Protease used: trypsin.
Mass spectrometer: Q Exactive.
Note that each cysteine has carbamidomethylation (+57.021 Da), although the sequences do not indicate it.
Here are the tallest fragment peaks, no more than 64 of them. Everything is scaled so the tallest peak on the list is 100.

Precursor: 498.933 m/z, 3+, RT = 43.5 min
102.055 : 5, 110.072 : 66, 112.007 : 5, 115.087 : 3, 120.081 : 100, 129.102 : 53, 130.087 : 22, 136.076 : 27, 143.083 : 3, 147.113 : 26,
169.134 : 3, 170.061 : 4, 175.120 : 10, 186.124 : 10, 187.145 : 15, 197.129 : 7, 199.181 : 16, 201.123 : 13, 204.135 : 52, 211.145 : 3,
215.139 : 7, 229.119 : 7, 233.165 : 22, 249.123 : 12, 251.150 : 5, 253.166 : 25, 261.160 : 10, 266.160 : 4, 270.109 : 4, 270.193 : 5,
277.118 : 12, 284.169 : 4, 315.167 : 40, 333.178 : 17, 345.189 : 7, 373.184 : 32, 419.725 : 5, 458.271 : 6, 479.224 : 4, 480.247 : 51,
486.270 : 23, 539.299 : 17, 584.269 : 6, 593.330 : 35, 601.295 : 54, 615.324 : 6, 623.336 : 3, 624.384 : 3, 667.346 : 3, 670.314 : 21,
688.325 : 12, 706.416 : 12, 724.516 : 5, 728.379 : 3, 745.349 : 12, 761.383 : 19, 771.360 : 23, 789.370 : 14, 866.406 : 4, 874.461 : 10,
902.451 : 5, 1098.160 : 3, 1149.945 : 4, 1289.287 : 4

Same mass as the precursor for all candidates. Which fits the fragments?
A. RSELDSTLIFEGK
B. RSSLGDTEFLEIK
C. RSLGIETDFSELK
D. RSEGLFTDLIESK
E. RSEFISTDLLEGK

The answer is A. Matched b and y ions: 12 for A, 1 for B, 2 for C, 2 for D and 4 for E.

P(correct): 99%
Assignments: 102.055 (imm(E)), 120.081 (imm(F)), 129.102 (y1-H2O), 130.087 (y1-NH3), 147.113 (y1), 186.124 (y2-H2O), 187.145 (internal TL-CO), 197.129 (internal TL-H2O), 201.123 (internal LD-CO), 204.135 (y2), 215.139 (internal TL), 229.119 (internal LD), 233.165 (internal IF-CO), 249.123 (internal FE-CO), 261.160 (internal IF), 277.118 (internal FE), 315.167 (y3-H2O), 333.178 (y3), 345.189 (a3), 373.184 (b3), 458.271 (a4), 480.247 (y4), 486.270 (b4), 584.269 (b5-NH3), 593.330 (y5), 601.295 (b5), 670.314 (b6-H2O), 688.325 (b6), 706.416 (y6), 761.383 (a7), 771.360 (b7-H2O), 789.370 (b7), 874.461 (a8), 902.451 (b8)